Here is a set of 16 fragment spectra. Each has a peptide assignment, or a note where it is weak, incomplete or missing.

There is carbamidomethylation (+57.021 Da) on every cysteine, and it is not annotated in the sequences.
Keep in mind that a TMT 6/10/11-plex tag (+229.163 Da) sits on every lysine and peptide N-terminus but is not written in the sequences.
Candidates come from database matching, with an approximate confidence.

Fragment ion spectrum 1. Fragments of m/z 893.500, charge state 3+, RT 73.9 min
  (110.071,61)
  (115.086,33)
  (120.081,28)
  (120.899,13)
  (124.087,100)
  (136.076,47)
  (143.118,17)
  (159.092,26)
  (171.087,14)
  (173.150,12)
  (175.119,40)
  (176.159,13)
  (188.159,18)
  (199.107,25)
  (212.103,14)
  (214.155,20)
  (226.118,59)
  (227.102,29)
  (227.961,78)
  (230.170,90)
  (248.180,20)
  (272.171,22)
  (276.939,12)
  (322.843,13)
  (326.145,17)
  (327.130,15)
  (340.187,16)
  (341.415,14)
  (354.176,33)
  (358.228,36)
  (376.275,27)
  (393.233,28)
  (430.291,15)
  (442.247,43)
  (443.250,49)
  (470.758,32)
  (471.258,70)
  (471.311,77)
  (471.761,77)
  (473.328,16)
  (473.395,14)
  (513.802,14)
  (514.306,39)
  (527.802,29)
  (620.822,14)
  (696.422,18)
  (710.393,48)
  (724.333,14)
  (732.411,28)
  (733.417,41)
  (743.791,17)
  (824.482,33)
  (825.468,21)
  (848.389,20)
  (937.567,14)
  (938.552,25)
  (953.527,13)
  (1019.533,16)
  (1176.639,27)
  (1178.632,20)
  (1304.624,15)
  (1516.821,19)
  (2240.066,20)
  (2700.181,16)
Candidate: QLPQQIPQ(+0.98)PELPQQLPNNLPR
Certainty: 30%
Also possible: QLPQQ(+0.98)IPQPELPQQLPNNLPR, 20%; QLPQQIPQPELPQ(+0.98)QLPNNLPR, 10%; QLPQQIPQPELPQQLPNNLPR isolated at M+1, 10%
Explained peaks for the first candidate:
  175.119 y1
  272.171 y2
  710.393 y6
  1176.639 y10
  358.228 b1
  471.311 b2
  696.422 b4
  824.482 b5
  937.567 b6
  230.170 cleaved tag

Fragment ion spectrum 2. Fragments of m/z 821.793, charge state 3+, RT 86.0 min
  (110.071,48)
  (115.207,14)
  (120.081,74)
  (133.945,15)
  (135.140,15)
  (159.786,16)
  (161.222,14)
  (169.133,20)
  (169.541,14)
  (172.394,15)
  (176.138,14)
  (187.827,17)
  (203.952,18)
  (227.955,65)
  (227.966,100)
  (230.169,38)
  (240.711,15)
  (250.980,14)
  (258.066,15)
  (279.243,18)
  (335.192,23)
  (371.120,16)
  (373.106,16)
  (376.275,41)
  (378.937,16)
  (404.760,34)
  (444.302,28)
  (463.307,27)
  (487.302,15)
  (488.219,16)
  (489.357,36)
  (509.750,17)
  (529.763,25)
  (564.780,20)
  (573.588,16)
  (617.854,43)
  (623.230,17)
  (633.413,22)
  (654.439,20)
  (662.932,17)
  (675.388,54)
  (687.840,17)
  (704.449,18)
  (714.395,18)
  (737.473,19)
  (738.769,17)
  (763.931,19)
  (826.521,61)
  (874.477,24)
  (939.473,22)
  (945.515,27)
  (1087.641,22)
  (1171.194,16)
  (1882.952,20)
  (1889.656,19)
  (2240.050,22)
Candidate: TLPLTAFNFGGAVAGAAPDSK
Certainty: 90%
Also possible: n/a
Explained peaks:
  376.275 y1
  463.307 y2
  675.388 y4
  874.477 y7
  945.515 y8
  444.302 b2
  654.439 b4
  826.521 b6
  1087.641 b8
  737.473 b5-H2O
  120.081 Imm-F
  230.169 cleaved tag

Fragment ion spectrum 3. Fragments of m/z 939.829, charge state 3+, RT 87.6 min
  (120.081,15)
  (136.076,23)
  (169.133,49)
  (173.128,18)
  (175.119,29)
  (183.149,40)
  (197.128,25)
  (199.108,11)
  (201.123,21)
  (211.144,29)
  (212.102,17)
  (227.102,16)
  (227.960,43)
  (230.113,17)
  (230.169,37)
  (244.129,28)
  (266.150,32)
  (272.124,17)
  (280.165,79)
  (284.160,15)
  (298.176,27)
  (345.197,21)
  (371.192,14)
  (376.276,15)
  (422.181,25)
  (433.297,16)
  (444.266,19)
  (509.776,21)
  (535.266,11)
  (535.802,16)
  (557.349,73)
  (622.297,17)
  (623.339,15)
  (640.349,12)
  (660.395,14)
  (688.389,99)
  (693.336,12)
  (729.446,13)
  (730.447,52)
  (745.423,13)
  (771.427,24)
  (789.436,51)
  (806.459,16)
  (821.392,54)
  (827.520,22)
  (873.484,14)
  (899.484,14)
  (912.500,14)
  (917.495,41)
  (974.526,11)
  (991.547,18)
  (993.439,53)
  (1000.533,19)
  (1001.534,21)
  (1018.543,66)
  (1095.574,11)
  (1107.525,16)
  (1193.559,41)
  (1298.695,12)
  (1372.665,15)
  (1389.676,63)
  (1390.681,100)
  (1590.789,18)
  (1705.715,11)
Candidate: no confident match

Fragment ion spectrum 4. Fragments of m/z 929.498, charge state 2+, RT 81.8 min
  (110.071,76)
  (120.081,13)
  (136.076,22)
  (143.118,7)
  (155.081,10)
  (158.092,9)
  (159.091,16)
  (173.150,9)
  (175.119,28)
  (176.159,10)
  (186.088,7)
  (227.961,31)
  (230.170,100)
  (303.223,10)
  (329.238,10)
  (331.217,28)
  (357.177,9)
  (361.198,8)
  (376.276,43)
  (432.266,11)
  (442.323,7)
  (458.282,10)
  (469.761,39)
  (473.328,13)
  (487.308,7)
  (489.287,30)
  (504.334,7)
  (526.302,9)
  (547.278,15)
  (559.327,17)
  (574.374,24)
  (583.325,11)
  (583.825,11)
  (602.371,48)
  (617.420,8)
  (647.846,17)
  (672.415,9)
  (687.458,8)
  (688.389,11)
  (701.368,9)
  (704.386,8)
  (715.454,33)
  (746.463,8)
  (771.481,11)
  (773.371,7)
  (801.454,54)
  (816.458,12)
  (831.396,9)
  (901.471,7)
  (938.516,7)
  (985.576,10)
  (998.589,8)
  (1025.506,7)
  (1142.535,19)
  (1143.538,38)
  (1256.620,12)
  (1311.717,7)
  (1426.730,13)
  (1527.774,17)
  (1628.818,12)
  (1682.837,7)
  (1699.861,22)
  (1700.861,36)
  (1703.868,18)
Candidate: TTGLLPTN(+0.98)GPEWWR
Certainty: 50%
Also possible: TTGLLPTNGPEWWR isolated at M+1, 40%
Explained peaks for the first candidate:
  175.119 y1
  361.198 y2
  547.278 y3
  773.371 y5
  1256.620 y10
  1426.730 y12
  1527.774 y13
  331.217 b1
  432.266 b2
  489.287 b3
  602.371 b4
  715.454 b5
  1311.717 b11
  158.092 y1-NH3
  303.223 a1
  574.374 a4
  687.458 a5
  159.091 Imm-W
  230.170 cleaved tag

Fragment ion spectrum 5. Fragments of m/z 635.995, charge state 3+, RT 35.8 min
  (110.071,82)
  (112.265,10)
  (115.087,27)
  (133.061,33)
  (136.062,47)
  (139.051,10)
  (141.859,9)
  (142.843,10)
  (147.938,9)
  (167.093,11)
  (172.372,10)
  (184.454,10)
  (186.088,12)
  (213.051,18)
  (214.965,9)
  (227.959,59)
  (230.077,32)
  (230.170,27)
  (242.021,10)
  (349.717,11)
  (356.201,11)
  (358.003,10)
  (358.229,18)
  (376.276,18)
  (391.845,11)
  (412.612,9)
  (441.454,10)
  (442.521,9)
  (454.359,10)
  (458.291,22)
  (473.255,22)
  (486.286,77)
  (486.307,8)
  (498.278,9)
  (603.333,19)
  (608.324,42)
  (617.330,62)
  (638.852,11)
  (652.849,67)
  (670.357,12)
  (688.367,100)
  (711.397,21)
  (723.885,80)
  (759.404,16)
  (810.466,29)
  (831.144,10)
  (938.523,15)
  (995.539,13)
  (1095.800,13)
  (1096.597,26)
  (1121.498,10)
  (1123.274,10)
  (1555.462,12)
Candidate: GAQPQVQGTHAAAAAANN
Certainty: 99%
Also possible: n/a
Explained peaks:
  133.061 y1
  358.229 b2
  486.286 b3
  711.397 b5
  810.466 b6
  938.523 b7
  995.539 b8
  1096.597 b9
  617.330 b10²⁺
  652.849 b11²⁺
  688.367 b12²⁺
  723.885 b13²⁺
  759.404 b14²⁺
  230.077 y2-NH3
  608.324 b10-H2O²⁺
  458.291 a3
  186.088 int. QG
  110.071 Imm-H
  230.170 cleaved tag

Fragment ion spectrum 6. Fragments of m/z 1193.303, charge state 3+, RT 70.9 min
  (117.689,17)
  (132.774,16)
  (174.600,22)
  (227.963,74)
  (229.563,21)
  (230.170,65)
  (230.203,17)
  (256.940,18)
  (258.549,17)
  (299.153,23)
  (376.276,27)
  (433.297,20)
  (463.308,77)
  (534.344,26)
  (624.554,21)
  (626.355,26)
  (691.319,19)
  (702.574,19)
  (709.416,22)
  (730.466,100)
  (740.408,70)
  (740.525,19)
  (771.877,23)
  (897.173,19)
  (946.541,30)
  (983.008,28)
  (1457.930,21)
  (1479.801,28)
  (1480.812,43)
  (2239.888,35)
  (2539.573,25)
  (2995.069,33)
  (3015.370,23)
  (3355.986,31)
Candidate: IKSEYGDIDPNTGDIDPATAVTDPVTGK isolated at M+1
Certainty: 85%
Also possible: IKSEYGDIDPN(+0.98)TGDIDPATAVTDPVTGK, 5%
Explained peaks for the first candidate:
  376.276 y1
  433.297 y2
  534.344 y3
  730.466 y5
  946.541 y7
  626.355 b7²⁺
  1479.801 b9
  740.408 b9²⁺
  230.170 cleaved tag
  1480.812 b9+i

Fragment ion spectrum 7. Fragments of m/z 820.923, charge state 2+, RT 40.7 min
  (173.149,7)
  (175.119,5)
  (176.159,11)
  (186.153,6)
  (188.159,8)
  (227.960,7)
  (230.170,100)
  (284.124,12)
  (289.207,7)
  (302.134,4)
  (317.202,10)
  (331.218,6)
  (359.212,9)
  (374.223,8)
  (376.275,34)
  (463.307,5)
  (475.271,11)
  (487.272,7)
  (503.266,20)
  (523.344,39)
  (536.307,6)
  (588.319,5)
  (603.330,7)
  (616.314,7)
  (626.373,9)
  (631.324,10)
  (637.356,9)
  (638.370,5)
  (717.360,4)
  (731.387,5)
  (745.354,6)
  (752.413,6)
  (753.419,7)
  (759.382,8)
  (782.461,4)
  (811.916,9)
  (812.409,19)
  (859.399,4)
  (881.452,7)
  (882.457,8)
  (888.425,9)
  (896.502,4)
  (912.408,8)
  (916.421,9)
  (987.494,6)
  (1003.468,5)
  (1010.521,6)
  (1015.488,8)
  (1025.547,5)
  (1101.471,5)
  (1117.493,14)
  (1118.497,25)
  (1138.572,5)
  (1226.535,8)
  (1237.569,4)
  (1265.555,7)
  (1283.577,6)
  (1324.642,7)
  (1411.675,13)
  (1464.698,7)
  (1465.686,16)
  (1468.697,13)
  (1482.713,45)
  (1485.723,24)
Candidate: SGEQQENDFK isolated at M+1
Certainty: 99%
Also possible: n/a
Explained peaks:
  376.275 y1
  523.344 y2
  638.370 y3
  752.413 y4
  881.452 y5
  317.202 b1
  374.223 b2
  503.266 b3
  631.324 b4
  759.382 b5
  888.425 b6
  1117.493 b8
  289.207 a1
  475.271 a3
  603.330 a4
  731.387 a5
  230.170 cleaved tag
  753.419 y4+i
  882.457 y5+i
  1118.497 b8+i

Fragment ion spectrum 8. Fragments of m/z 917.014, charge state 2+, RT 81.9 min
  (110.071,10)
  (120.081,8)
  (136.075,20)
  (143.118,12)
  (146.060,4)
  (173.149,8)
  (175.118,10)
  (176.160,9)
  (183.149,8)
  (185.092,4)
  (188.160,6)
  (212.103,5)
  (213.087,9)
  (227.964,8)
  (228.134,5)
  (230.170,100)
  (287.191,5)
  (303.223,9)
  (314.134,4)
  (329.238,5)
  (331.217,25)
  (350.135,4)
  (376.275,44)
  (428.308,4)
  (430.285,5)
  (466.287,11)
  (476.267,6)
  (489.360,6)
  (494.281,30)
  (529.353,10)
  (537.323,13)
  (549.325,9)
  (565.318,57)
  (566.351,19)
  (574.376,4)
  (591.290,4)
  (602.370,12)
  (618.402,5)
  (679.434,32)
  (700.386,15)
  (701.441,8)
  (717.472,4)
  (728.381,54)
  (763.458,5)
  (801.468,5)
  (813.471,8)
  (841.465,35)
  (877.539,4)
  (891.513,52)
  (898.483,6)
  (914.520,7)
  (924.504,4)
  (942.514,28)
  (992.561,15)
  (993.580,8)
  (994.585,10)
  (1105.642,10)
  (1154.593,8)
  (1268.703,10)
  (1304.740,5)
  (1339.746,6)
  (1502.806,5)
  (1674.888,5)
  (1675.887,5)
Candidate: TYAYLTPDLW(+3.99)K
Certainty: 90%
Also possible: n/a
Explained peaks:
  376.275 y1
  566.351 y2
  679.434 y3
  891.513 y5
  992.561 y6
  1105.642 y7
  1268.703 y8
  1339.746 y9
  1502.806 y10
  331.217 b1
  494.281 b2
  565.318 b3
  728.381 b4
  841.465 b5
  942.514 b6
  1154.593 b8
  549.325 y2-NH3
  476.267 b2-H2O
  924.504 b6-H2O
  303.223 a1
  466.287 a2
  537.323 a3
  700.386 a4
  813.471 a5
  914.520 a6
  185.092 int. PD-CO
  213.087 int. PD
  314.134 int. TPD
  136.075 Imm-Y
  230.170 cleaved tag

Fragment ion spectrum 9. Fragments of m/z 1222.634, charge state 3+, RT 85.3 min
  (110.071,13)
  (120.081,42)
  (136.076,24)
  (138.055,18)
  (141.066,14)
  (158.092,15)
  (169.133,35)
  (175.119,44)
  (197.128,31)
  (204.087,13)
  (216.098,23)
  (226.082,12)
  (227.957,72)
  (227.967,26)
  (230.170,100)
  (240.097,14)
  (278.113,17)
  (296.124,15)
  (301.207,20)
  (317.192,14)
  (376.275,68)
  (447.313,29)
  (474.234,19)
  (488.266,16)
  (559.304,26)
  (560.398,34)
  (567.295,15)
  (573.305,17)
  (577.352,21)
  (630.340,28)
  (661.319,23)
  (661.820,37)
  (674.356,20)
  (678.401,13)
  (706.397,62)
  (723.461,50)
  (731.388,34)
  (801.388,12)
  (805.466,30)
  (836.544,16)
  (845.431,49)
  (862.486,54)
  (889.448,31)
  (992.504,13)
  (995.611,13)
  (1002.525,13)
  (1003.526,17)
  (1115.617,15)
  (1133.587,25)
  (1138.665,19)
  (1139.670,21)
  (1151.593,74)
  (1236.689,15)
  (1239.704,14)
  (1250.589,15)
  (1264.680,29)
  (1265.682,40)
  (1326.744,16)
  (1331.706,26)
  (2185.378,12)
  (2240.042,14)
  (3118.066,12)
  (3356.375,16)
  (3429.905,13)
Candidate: AIYEVGMTGIPVYNVNNNCSTGSSALYLAK isolated at M+1
Certainty: 90%
Also possible: n/a
Explained peaks:
  376.275 y1
  447.313 y2
  560.398 y3
  723.461 y4
  836.544 y5
  1138.665 y9
  1239.704 y10
  1326.744 y11
  301.207 b1
  577.352 b3
  706.397 b4
  805.466 b5
  862.486 b6
  1151.593 b9
  1264.680 b10
  1133.587 b9-H2O
  678.401 a4
  1236.689 a10
  474.234 int. PVYN
  573.305 int. PVYNV
  136.076 Imm-Y
  230.170 cleaved tag
  1139.670 y9+i
  1265.682 b10+i

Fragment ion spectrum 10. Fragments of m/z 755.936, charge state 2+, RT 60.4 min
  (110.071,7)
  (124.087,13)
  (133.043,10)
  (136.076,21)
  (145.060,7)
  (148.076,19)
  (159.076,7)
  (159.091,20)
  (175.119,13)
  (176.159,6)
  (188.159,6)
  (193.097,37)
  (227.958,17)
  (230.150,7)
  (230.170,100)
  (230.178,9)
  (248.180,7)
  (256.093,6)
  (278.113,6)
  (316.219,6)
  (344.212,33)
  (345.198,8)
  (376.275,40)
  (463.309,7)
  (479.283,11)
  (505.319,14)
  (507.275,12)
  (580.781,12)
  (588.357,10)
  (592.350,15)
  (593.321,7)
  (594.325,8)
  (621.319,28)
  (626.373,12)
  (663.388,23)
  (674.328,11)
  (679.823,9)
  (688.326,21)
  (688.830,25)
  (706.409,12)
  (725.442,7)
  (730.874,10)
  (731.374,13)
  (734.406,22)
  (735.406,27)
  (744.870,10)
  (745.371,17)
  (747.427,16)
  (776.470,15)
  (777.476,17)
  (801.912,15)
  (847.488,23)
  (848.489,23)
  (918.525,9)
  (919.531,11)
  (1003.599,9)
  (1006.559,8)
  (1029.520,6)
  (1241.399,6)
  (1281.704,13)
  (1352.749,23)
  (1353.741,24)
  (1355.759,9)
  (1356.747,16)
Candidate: NYNLLASEK isolated at M+1
Certainty: 99%
Also possible: n/a
Explained peaks:
  376.275 y1
  505.319 y2
  592.350 y3
  663.388 y4
  776.470 y5
  1003.599 y7
  344.212 b1
  507.275 b2
  621.319 b3
  734.406 b4
  847.488 b5
  918.525 b6
  316.219 a1
  479.283 a2
  593.321 a3
  706.409 a4
  136.076 Imm-Y
  230.170 cleaved tag
  594.325 a3+i
  735.406 b4+i
  777.476 y5+i
  848.489 b5+i
  919.531 b6+i

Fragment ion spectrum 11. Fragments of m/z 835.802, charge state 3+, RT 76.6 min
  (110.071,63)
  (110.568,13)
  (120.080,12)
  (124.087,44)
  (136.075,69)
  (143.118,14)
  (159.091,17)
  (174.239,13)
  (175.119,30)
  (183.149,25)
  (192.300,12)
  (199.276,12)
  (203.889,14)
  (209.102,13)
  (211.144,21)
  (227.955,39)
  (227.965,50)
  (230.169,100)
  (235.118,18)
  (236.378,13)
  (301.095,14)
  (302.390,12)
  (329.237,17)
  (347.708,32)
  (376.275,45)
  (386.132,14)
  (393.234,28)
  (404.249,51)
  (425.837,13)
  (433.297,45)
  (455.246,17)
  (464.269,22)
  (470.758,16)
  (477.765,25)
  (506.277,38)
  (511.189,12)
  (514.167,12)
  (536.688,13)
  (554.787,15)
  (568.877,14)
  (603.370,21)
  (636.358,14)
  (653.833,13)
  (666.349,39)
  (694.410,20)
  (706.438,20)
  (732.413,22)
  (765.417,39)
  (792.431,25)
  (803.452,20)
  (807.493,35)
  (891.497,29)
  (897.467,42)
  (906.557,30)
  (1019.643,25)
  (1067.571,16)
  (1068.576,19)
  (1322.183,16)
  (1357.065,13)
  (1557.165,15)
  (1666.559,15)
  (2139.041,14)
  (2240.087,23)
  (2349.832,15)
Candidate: VPPNGLVIYCGTIVTEEGK isolated at M+1
Certainty: 99%
Also possible: n/a
Explained peaks:
  376.275 y1
  433.297 y2
  792.431 y5
  891.497 y6
  329.237 b1
  694.410 b5
  807.493 b6
  906.557 b7
  1019.643 b8
  136.075 Imm-Y
  230.169 cleaved tag

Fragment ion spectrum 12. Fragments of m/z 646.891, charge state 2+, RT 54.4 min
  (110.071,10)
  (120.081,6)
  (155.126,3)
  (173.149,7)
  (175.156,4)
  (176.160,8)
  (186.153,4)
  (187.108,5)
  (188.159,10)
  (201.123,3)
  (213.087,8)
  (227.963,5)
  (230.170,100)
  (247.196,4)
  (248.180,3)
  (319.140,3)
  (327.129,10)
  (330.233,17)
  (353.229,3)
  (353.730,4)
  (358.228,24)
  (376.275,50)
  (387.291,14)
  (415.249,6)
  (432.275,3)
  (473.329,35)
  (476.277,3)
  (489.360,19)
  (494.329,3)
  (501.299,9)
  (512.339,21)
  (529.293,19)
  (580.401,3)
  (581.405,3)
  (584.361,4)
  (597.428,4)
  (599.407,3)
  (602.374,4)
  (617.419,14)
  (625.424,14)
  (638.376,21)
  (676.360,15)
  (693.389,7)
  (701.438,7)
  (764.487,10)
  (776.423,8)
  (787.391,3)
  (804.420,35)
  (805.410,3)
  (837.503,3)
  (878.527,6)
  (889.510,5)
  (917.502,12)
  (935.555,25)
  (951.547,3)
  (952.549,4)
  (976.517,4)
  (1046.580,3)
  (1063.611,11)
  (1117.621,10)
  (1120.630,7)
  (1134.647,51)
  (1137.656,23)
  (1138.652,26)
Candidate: QGNFQIK
Certainty: 99%
Also possible: n/a
Explained peaks:
  376.275 y1
  489.360 y2
  617.419 y3
  764.487 y4
  878.527 y5
  935.555 y6
  358.228 b1
  415.249 b2
  529.293 b3
  676.360 b4
  804.420 b5
  917.502 b6
  599.407 y3-H2O
  787.391 b5-NH3
  330.233 a1
  501.299 a3
  776.423 a5
  889.510 a6
  638.376 parent-NH3²⁺
  319.140 int. GNF
  120.081 Imm-F
  230.170 cleaved tag

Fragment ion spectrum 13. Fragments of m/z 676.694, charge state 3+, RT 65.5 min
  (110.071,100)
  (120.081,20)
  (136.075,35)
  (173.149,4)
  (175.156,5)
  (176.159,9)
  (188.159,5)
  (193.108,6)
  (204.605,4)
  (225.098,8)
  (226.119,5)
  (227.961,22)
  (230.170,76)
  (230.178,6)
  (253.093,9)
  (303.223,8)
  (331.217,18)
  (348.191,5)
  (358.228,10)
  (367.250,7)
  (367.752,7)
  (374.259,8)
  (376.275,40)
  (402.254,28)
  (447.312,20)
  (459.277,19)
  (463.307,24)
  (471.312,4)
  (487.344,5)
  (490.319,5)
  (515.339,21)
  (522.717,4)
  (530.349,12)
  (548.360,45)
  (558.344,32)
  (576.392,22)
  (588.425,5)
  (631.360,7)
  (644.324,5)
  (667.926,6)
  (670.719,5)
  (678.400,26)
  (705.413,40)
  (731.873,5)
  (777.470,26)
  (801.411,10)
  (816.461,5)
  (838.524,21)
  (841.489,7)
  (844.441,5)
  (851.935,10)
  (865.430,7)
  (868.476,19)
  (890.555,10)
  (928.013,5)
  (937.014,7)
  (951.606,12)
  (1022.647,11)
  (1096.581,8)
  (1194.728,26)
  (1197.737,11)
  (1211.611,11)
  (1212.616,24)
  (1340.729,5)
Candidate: QTVFYLDDHMTAK isolated at M+1
Certainty: 99%
Also possible: n/a
Explained peaks:
  376.275 y1
  447.312 y2
  548.360 y3
  816.461 y5
  358.228 b1
  459.277 b2
  558.344 b3
  705.413 b4
  868.476 b5
  1096.581 b7
  1211.611 b8
  530.349 a3
  225.098 int. DH-CO
  253.093 int. DH
  348.191 int. TVF
  110.071 Imm-H
  120.081 Imm-F
  136.075 Imm-Y
  230.170 cleaved tag
  1212.616 b8+i

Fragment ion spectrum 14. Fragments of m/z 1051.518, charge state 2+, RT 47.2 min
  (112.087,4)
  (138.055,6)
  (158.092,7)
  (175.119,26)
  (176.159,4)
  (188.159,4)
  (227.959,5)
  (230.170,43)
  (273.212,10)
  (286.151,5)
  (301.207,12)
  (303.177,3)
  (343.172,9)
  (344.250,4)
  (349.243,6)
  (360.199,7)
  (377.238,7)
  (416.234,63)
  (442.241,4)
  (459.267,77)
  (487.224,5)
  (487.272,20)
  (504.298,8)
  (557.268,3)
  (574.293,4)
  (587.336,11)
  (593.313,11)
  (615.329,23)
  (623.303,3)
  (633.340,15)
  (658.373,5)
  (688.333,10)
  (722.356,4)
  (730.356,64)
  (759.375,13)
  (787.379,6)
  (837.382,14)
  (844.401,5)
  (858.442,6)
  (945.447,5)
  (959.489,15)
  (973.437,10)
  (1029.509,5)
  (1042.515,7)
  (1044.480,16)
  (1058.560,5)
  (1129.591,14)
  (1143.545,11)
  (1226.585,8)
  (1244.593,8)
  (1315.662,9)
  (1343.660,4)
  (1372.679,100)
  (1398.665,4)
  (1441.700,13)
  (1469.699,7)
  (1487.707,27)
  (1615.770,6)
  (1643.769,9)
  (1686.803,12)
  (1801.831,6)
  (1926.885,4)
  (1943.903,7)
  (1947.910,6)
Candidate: ADAQN(+0.98)GGEAVTVAGGDVGGAR
Certainty: 99%
Also possible: n/a
Explained peaks:
  175.119 y1
  303.177 y3
  360.199 y4
  459.267 y5
  574.293 y6
  688.333 y8
  759.375 y9
  858.442 y10
  959.489 y11
  1058.560 y12
  1129.591 y13
  1315.662 y15
  1372.679 y16
  1487.707 y17
  1615.770 y18
  1686.803 y19
  1801.831 y20
  301.207 b1
  416.234 b2
  487.272 b3
  615.329 b4
  730.356 b5
  787.379 b6
  844.401 b7
  973.437 b8
  1044.480 b9
  1143.545 b10
  1244.593 b11
  1343.660 b12
  1643.769 b16
  158.092 y1-NH3
  286.151 y3-NH3
  343.172 y4-NH3
  442.241 y5-NH3
  557.268 y6-NH3
  1469.699 y17-H2O
  1226.585 b11-H2O
  273.212 a1
  587.336 a4
  945.447 a8
  1042.515 parent-H2O²⁺
  112.087 Imm-R-NH3
  230.170 cleaved tag

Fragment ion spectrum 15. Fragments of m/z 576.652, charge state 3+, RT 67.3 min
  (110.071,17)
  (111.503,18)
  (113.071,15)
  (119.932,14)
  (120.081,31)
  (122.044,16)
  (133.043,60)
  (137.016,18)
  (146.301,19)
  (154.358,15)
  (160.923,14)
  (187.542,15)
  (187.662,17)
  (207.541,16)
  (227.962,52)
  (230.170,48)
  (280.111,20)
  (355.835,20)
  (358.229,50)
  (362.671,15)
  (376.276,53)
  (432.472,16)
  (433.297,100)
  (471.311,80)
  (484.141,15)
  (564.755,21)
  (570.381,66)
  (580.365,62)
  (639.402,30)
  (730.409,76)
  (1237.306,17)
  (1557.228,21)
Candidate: QLVCVGTCFGK isolated at M+1
Certainty: 99%
Also possible: n/a
Explained peaks:
  376.276 y1
  433.297 y2
  580.365 y3
  358.229 b1
  471.311 b2
  570.381 b3
  730.409 b4
  120.081 Imm-F
  133.043 Imm-C(cam)
  230.170 cleaved tag

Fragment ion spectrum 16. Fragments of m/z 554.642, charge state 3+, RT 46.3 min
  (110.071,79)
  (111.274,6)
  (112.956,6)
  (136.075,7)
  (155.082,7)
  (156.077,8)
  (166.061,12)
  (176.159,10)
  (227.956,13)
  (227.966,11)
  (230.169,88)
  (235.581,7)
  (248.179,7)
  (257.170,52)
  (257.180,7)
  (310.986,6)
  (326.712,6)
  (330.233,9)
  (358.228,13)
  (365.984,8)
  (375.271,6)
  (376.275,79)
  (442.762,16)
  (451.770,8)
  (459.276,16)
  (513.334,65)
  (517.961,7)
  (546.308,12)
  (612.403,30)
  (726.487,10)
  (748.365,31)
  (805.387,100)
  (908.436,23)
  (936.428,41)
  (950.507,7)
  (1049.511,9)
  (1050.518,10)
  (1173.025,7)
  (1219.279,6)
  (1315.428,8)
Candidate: QTSSDGMIVHK isolated at M+1
Certainty: 99%
Also possible: n/a
Explained peaks:
  376.275 y1
  513.334 y2
  257.170 y2²⁺
  612.403 y3
  358.228 b1
  459.276 b2
  546.308 b3
  748.365 b5
  805.387 b6
  936.428 b7
  1049.511 b8
  330.233 a1
  908.436 a7
  110.071 Imm-H
  230.169 cleaved tag
  1050.518 b8+i

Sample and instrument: The sample is from Drosophila melanogaster. Conditions of this sample: material: embryos; time: 18-24 h after egg laying; extract: anti-HA immunoprecipitation; mixed conditions: BRWD3-HA IP and Oregon-R control IP, 3 replicates each. Protease: trypsin. Which instrument and fragmentation? Orbitrap Fusion and HCD.